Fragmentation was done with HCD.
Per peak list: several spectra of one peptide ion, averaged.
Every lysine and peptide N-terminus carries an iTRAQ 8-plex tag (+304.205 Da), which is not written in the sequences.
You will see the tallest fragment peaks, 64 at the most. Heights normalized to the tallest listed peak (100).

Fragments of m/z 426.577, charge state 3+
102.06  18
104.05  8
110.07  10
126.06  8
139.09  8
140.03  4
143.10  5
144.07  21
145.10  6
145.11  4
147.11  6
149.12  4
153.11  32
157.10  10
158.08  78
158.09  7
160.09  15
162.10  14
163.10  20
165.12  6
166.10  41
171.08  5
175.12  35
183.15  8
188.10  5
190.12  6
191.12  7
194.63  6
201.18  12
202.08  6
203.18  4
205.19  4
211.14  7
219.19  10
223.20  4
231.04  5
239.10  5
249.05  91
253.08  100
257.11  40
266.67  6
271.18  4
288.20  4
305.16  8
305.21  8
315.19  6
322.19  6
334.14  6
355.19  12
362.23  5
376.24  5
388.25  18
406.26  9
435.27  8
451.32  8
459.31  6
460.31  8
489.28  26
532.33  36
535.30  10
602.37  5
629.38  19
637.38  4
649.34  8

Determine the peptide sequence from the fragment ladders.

The neutral mass of the precursor (m/z 426.577, 3+) is 1276.709 Da.

In the y series, reading runs from the C-terminus and begins at water plus a proton (19.018):
y1 175.12: +156.10 = R
y2 322.19: +147.07 = F
y3 435.27: +113.08 = L/I
y4 532.33: +97.06 = P
y5 629.38: +97.05 = P
MH+ exceeds the last y ion by 648.34, corresponding to a gap, left open

b series | from N-terminus | start H+ (1.007):
b1 406.26: +405.25 = T with the terminal +304.21
b2 535.30: +129.04 = E
b3 649.34: +114.04 = N

Sequence matched: TENPPLFR (theoretical mass 1276.708 Da). The ladders do not distinguish L from I.

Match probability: 99%
Interpreted peaks:
102.06 → E immonium
158.09 → y1-17
175.12 → y1
266.67 → y4(2+)
305.16 → y2-17
305.21 → tag ion
315.19 → y5(2+)
322.19 → y2
406.26 → b1
435.27 → y3
532.33 → y4
535.30 → b2
629.38 → y5
649.34 → b3